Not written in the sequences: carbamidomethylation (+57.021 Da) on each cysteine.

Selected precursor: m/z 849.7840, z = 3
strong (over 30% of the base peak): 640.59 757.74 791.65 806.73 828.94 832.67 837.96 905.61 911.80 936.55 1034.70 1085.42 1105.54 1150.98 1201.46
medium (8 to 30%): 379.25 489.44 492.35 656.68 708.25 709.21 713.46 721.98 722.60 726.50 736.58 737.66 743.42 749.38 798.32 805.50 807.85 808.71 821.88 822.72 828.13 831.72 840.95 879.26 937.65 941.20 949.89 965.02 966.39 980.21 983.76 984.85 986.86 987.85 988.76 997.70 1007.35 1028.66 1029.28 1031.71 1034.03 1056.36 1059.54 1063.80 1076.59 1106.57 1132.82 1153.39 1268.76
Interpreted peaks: 379.25 [y3], 492.35 [y4], 640.59 [b11²⁺], 721.98 [b12²⁺], 726.50 [b6], 757.74 [b13²⁺], 791.65 [y7], 805.50 [b7-H2O], 806.73 [y14²⁺], 879.26 [b15²⁺], 905.61 [y8], 911.80 [y16²⁺], 936.55 [b8], 937.65 [b8 M+1], 1028.66 [b18²⁺], 1034.70 [y9], 1085.42 [b19²⁺], 1105.54 [y10], 1106.57 [y10 M+1], 1132.82 [b10], 1150.98 [b20²⁺], 1201.46 [b21²⁺], 1268.76 [y11]
Leading candidate: QRVWGVPLPVFYAENGEIIMTK [high, 99%]
Mods: none | Elemental formula: C119H183N29O31S | Precursor mass error: -2.1 ppm | Explained intensity: 48% | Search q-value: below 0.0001 | Source protein: Isoleucine--tRNA ligase (ileS, A6QG93) | Residues: 456-477 | Organism: Staphylococcus aureus | Measured neutral mass: 2546.330 Da | Stretches of unproven order: Q1-V6, P7-L8, P9-V10, G16-I18

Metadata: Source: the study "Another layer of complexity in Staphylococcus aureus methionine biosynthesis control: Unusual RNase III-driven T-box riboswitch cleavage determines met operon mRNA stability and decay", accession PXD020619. The sample material stems from Staphylococcus aureus subsp. aureus str. Newman. The proteins had been digested by trypsin. Peptides were fragmented with CID. Expect fragment mass errors of up to 0.5 m/z.